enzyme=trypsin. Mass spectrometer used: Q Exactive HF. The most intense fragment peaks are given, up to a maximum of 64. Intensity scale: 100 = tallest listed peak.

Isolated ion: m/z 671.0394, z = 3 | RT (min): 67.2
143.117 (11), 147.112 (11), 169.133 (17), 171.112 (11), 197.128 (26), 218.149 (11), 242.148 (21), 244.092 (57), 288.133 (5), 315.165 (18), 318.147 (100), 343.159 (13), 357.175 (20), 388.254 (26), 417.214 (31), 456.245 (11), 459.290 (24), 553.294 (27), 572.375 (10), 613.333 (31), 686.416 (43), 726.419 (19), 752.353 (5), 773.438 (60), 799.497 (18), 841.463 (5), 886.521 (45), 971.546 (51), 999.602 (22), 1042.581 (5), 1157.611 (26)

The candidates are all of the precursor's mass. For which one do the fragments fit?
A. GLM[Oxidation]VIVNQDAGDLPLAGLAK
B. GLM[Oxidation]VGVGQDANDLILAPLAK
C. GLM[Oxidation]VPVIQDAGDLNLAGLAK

Answer: C
Per candidate, the matched b and y ions number 8 for A, 5 for B and 15 for C.

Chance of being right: 0.90
Peak identities:
ion	m/z
a2+	143.117
y1+	147.112
int. VP-CO	169.133
b2+	171.112
int. VP	197.128
y2+	218.149
int. IQ	242.148
int. QD	244.092
b3+	318.147
int. DLN	343.159
int. IQD	357.175
y4+	388.254
b4+	417.214
int. VIQD	456.245
y5+	459.290
int. PVIQD	553.294
y6+	572.375
b6+	613.333
y7+	686.416
b7+	726.419
y8+	799.497
y10+	971.546
y11+	1042.581
y12+	1157.611